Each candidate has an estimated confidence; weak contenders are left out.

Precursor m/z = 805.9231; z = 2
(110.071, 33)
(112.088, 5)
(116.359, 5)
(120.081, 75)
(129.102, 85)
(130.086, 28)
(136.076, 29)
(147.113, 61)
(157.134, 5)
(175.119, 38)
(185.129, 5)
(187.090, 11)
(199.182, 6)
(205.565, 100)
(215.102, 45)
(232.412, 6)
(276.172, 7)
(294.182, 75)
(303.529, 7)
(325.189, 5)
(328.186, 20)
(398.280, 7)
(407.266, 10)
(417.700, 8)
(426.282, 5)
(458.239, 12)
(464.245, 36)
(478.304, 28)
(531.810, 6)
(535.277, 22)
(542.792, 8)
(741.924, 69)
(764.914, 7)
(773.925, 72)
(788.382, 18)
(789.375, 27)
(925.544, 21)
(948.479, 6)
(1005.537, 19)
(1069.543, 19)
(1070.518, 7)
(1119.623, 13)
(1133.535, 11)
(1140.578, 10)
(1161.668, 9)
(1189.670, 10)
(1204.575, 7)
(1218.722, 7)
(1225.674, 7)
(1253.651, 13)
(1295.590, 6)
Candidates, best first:
#1 RIGVGM[+15.9949]M[+15.9949]GLADALFK	90%
Formula: C70H119N19O20S2; Error: -0.2 ppm; Share of listed intensity explained: 44%; Backbone bonds with an ion: 6 of 14; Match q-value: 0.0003; Protein: Vitamin B12-dependent ribonucleoside-diphosphate reductase (rnr, E7FHX6); Position in protein: 1368-1382; Organism: Pyrococcus furiosus; Neutral mass: 1609.832 Da
Annotated peaks:
- 147.11: y(1)
- 294.18: y(2)
- 407.27: y(3)
- 478.30: y(4)
- 426.28: b(4)
- 417.70: b(8)²⁺
- 1133.54: b(11)
- 1204.58: b(12)
- 129.10: y(1)-H2O
- 130.09: y(1)-NH3
- 276.17: y(2)-H2O
- 1069.54: b(11)-CH4SO
- 1140.58: b(12)-CH4SO
- 773.93: precursor-CH4SO²⁺
- 112.09: immonium R-NH3
- 120.08: immonium F

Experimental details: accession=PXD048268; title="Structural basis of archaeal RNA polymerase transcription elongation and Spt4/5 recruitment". Organism of origin: Pyrococcus furiosus. Protein digestion was performed with trypsin. The instrument used was Q Exactive HF.